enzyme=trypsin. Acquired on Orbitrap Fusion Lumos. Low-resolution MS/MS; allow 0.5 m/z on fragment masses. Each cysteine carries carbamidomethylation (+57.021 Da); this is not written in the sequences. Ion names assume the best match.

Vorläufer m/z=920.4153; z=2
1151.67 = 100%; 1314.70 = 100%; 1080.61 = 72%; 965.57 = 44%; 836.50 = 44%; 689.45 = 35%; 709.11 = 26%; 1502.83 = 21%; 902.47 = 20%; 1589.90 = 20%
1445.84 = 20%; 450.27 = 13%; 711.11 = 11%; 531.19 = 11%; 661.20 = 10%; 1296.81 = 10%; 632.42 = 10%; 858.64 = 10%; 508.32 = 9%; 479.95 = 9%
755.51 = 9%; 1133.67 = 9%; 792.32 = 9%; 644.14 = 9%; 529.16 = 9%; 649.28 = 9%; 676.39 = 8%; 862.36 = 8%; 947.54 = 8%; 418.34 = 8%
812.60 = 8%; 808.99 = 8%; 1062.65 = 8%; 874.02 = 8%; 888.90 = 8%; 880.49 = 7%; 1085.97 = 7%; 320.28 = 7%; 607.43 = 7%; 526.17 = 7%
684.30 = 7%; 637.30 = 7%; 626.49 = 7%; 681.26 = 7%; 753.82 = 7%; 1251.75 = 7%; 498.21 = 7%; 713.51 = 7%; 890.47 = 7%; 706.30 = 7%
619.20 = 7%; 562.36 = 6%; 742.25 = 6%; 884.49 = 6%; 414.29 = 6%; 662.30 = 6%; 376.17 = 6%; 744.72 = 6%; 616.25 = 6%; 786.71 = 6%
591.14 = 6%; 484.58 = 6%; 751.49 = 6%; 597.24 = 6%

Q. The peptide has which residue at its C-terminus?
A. Residue: arginine (R).

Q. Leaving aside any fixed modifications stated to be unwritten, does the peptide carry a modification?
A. Nope.

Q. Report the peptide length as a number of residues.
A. The peptide has 17 residues.

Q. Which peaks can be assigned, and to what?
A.
418.34  y4
632.42  y6 +TI
689.45  y7 +G
836.50  y8 +F
965.57  y9 +E
1080.61  y10 +D
1151.67  y11 +A
1314.70  y12 +Y
1445.84  y13 +M
1502.83  y14 +G
1589.90  y15 +S
526.17  b5
947.54  y9-H2O
1062.65  y10-H2O
1133.67  y11-H2O
320.28  b3-H2O
508.32  b5-H2O
742.25  b7-H2O
498.21  a5
661.20  a6

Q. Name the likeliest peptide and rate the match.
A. YSSGMYADEFGTITAAR (very strong, 99%)

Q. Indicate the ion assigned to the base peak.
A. The ion at m/z 1151.67 is y11, corresponding to the last 11 residues (ADEFGTITAAR), charge 1+.

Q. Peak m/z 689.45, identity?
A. The peak at m/z 689.45 comes from y7, that is, the last 7 residues (GTITAAR), charge 1+.

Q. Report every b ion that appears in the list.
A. b5.